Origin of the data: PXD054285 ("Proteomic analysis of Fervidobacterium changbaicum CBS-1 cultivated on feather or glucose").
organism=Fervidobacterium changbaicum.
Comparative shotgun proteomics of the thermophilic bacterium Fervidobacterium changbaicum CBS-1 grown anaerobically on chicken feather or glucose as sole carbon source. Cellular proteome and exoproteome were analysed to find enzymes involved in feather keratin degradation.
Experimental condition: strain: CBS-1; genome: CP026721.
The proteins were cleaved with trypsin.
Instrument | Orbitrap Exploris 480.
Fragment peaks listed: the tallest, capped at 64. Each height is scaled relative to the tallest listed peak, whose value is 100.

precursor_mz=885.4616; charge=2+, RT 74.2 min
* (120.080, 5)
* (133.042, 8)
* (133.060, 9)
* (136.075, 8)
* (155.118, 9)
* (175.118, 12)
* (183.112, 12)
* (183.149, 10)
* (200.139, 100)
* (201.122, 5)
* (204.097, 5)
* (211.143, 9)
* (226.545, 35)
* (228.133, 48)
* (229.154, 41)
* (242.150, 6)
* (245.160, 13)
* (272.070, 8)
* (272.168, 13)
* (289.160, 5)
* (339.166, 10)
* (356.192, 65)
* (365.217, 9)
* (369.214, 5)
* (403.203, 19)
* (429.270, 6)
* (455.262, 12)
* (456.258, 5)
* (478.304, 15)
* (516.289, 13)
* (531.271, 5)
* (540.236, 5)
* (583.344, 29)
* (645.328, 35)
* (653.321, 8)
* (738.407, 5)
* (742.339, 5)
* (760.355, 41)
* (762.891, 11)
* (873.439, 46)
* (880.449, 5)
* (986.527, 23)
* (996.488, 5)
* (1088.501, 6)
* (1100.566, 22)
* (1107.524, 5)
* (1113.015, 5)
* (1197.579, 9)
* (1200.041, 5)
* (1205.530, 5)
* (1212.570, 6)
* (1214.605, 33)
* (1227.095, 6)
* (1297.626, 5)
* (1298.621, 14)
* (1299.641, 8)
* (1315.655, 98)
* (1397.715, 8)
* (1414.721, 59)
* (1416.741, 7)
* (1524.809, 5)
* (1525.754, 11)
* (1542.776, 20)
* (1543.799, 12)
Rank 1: NIQVTNNLIDEINNR, probability 0.99
Formula: C73H124N24O27 | Theoretical neutral mass: 1768.9068 Da | Error: +1.1 ppm | Bond coverage: 13 of 14 | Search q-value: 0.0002 | Protein: SLH domain-containing protein (CBS1_02230, A0ABX5QR12) | Protein positions: 791-805 | Taxon: Fervidobacterium changbaicum | Measured neutral mass: 1768.909 Da
Ion assignments:
y1+ 175.118
y2+ 289.160
y3+ 403.203
y4+ 516.289
y5+ 645.328
y6+ 760.355
y7+ 873.439
y8+ 986.527
y9+ 1100.566
y10+ 1214.605
y11+ 1315.655
y12+ 1414.721
y13+ 1542.776
b2+ 228.133
b3+ 356.192
b4+ 455.262
y6-H2O+ 742.339
y10-NH3+ 1197.579
y11-NH3+ 1298.621
y13-NH3+ 1525.754
y13-H2O++ 762.891
b3-NH3+ 339.166
b6-NH3+ 653.321
b8-NH3+ 880.449
a2+ 200.139
int VT-H2O 183.112
int VT 201.122
int IQ 242.150